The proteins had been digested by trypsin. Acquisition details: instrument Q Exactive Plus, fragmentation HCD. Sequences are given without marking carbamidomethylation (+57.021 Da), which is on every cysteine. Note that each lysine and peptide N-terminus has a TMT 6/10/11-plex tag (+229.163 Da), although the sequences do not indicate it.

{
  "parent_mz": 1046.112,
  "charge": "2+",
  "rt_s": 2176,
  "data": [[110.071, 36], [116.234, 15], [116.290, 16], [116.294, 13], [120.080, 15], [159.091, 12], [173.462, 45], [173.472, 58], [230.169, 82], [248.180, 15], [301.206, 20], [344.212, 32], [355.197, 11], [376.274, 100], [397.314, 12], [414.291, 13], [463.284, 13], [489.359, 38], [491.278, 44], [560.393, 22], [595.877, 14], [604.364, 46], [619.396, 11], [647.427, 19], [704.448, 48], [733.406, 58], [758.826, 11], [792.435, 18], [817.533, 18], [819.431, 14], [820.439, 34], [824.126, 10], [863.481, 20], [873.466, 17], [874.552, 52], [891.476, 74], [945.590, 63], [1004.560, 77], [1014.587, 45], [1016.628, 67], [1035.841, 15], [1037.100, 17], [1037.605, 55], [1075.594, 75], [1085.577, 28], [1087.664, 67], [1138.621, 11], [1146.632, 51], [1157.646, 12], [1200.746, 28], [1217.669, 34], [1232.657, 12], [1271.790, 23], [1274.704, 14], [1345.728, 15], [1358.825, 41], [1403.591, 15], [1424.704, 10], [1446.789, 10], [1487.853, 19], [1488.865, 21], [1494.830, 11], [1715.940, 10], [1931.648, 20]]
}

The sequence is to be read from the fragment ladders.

The precursor m/z of 1046.112 at charge 2+ translates to a neutral mass of 2090.209 Da.

y series, reading in from the C-terminus, initial value water plus a proton (19.018):
y1 376.274: +357.256 = K(+229.16)
y2 489.359: +113.085 = L/I
y3 560.393: +71.034 = A
y4 647.427: +87.034 = S
y5 704.448: +57.021 = G
y6 817.533: +113.085 = L/I
y7 874.552: +57.019 = G
y8 945.590: +71.038 = A
y9 1016.628: +71.038 = A
y10 1087.664: +71.036 = A
y11 1200.746: +113.082 = L/I
y12 1271.790: +71.044 = A
y13 1358.825: +87.035 = S
y14 1487.853: +129.028 = E
Last y -> MH+ (whole peptide): 603.36 = a stretch that the mass alone does not identify

b-ion series, N-terminus onward, starting at 1.007 (a proton):
b1 344.212: +343.205 = N with the terminal +229.16
b2 491.278: +147.066 = F
b3 604.364: +113.086 = L/I
b4 733.406: +129.042 = E
b5 820.439: +87.033 = S
b6 891.476: +71.037 = A
b7 1004.560: +113.084 = L/I
b8 1075.594: +71.034 = A
b9 1146.632: +71.038 = A
b10 1217.669: +71.037 = A
b? 1715.940: +498.271 = a stretch that the mass alone does not identify
From the end of the b ladder to the whole peptide (MH+, less water): 357.27 = K(+229.16)

With a calculated mass of 2090.214 Da, NFLESALAAAGLGSAIK is the matched peptide. The masses do not tell L from I, so that choice is not read from the ladders.

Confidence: 99%
Annotation:
376.274 y1 +K
489.359 y2 +I
560.393 y3 +A
647.427 y4 +S
704.448 y5 +G
817.533 y6 +L
874.552 y7 +G
945.590 y8 +A
1016.628 y9 +A
1087.664 y10 +A
1200.746 y11 +L
1271.790 y12 +A
1358.825 y13 +S
1487.853 y14 +E
344.212 b1 +N
491.278 b2 +F
604.364 b3 +L
733.406 b4 +E
820.439 b5 +S
891.476 b6 +A
1004.560 b7 +L
1075.594 b8 +A
1146.632 b9 +A
1217.669 b10 +A
1715.940 b16
873.466 b6-H2O
463.284 a2
863.481 a6
1037.100 precursor-H2O++
1037.605 precursor-NH3++
120.080 imm(F)
230.169 intact tag
1488.865 y14 isotope